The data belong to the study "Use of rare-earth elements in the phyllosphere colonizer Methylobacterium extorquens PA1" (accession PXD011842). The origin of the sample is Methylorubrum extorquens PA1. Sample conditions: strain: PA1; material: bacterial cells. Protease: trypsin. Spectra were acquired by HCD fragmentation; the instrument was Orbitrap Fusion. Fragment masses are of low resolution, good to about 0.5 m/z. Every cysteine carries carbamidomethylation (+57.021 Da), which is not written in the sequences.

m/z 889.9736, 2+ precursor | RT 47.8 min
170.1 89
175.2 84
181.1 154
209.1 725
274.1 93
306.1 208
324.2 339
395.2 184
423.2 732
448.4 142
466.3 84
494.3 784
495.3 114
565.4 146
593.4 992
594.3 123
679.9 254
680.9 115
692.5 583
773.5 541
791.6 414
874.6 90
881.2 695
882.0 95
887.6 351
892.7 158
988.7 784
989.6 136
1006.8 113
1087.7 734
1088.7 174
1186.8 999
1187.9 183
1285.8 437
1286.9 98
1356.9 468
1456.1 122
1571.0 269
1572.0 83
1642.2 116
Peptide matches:
  HADVAVVVTNPEVSSVR - 0.99
Formula: C76H127N23O26
Precursor mass error: +0.2 ppm
Share of listed intensity explained: 95%
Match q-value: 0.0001
Protein: Septum site-determining protein MinD (minD, A0A1S1P9K6)
Species: Methylorubrum extorquens
Observed mass: 1777.933 Da
Residues whose order the peaks leave open: P11-V13
Identified fragments: 175.2 (y1), 274.1 (y2), 448.4 (y4), 773.5 (y7), 887.6 (y8), 988.7 (y9), 1087.7 (y10), 1186.8 (y11), 1285.8 (y12), 1356.9 (y13), 1456.1 (y14), 1571.0 (y15), 1642.2 (y16), 209.1 (b2), 324.2 (b3), 423.2 (b4), 494.3 (b5), 593.4 (b6), 692.5 (b7), 791.6 (b8), 892.7 (b9), 1006.8 (b10), 306.1 (b3-H2O), 874.6 (b9-H2O), 181.1 (a2), 395.2 (a4), 466.3 (a5), 565.4 (a6), 881.2 (precursor-H2O++), 495.3 (b5 isotope), 594.3 (b6 isotope), 1088.7 (y10 isotope), 1187.9 (y11 isotope), 1286.9 (y12 isotope), 1572.0 (y15 isotope)